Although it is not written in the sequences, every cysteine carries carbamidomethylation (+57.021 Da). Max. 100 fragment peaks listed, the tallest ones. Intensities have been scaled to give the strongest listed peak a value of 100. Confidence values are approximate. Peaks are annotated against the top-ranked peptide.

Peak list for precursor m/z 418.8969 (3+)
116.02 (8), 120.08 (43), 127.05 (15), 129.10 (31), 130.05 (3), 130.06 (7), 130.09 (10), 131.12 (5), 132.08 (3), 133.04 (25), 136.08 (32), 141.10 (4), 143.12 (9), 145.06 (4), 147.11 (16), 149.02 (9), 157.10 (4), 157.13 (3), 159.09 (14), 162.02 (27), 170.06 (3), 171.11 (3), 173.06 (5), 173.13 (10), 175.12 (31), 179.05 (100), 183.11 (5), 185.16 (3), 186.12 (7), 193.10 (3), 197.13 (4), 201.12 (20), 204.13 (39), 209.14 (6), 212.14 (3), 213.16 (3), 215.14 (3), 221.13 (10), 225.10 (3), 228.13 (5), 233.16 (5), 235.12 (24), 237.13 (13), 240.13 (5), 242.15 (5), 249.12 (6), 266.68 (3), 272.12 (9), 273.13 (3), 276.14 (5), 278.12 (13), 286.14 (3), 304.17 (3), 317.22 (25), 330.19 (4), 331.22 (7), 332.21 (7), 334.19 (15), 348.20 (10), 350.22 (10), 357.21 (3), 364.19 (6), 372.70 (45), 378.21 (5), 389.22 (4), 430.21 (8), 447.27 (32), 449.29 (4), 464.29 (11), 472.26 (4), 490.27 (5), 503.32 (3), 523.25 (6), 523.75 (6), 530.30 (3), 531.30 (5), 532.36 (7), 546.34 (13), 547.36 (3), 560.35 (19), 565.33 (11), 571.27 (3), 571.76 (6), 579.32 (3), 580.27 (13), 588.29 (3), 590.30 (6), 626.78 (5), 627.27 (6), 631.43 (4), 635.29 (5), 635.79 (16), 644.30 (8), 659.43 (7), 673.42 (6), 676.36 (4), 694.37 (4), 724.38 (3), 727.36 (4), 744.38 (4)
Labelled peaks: 147.11 = y1+ +K, 204.13 = y2+ +G, 317.22 = y3+ +L, 464.29 = y4+ +F, 565.33 = y5+ +T, 694.37 = y6+ +E, 276.14 = b2+ +M[Oxidation]K, 389.22 = b3+ +L, 490.27 = b4+ +T, 129.10 = y1-H2O+, 130.09 = y1-NH3+, 186.12 = y2-H2O+, 676.36 = y6-H2O+, 212.14 = b2-CH4SO+, 472.26 = b4-H2O+, 120.08 = immonium F
Call: M[Oxidation]KLTAETFLGK, firm
PTMs: oxidation on M1; Error: -0.1 ppm; Explained intensity: 22%; Cleavages seen: 9 of 10; Protein match: BiP (Q41074); Organism: Phaeodactylum tricornutum; Observed mass: 1253.669 Da; Order not fixed by the main ion series: M1-K2

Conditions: Organism of origin: Phaeodactylum tricornutum. Experimental condition: material: cells. Protease for the digest: trypsin. The measurements were made on Q Exactive Plus.